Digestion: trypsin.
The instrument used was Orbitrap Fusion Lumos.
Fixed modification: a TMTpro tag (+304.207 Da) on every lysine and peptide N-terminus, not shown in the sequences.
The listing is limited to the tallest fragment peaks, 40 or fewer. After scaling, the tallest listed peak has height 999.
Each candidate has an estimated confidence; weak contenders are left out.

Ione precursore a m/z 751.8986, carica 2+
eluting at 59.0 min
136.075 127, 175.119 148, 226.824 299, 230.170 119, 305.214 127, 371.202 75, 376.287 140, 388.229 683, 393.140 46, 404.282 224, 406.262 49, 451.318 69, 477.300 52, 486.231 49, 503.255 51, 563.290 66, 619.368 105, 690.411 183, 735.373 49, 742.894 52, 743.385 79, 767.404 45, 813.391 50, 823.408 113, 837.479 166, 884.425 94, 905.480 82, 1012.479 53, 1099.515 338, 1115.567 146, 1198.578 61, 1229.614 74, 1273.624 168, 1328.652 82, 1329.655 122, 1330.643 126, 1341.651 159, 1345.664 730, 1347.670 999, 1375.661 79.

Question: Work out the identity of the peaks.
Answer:
- y3, 388.23
- y9, 1099.52
- b1, 404.28
- b4, 690.41
- b5, 837.48
- y1, 175.12
- b7, 1115.57
- a1, 376.29
- Imm-Y, 136.08
- cleaved tag, 305.21
- b3, 619.37
- y7, 884.43
- parent-NH3^2+, 743.39
- y3-NH3, 371.20
- b8, 1229.61
- y8, 1012.48
- parent-H2O^2+, 742.89
- y4, 503.26
- y6, 813.39
- y4-NH3, 486.23
- internal YDN, 393.14

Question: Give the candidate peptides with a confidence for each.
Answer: {"VSQAFYDNVR": "confident, 99%"}

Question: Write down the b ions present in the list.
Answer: b1, b3, b4, b5, b7 and b8.

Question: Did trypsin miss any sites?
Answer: No.

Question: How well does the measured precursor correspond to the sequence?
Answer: That is an error of -1.6 ppm, since the calculated m/z is 751.8998.

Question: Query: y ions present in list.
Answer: y1, y3, y4, y6, y7, y8 and y9.